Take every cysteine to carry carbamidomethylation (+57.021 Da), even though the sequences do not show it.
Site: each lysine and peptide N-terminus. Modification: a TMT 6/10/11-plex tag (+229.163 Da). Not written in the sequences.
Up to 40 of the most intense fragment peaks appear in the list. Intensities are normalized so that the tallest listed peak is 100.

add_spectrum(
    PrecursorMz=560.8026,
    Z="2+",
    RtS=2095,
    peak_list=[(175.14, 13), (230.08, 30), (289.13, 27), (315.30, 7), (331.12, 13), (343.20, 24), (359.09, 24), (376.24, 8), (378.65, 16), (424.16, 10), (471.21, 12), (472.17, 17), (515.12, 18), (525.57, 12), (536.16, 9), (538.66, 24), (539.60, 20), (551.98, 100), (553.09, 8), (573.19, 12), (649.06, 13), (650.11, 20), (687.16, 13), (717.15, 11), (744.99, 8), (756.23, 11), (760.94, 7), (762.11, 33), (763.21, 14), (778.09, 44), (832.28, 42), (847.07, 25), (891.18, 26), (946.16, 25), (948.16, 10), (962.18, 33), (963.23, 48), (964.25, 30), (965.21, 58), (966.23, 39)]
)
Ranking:
#1 EITNCVR (prob. 0.99)
Mods: only the fixed ones
Monoisotopic mass: 1119.5909 Da
Cleavages seen: 6 of 6
Measured neutral mass: 1119.591 Da
Order not fixed by the main ion series: none
Marked peaks: y1 at 175.14, y5 at 649.06, y6 at 762.11, b1 at 359.09, b2 at 472.17, b3 at 573.19, b4 at 687.16, b5 at 847.07, b6 at 946.16, y6-17 at 744.99, a1 at 331.12, prec-18^2+ at 551.98, y6 13C at 763.21

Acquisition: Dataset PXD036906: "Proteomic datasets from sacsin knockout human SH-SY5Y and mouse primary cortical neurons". The sample was obtained from Mus musculus. Proteins were digested with trypsin. Precursors were fragmented using CID. The fragment scans are low resolution (about ±0.5 m/z).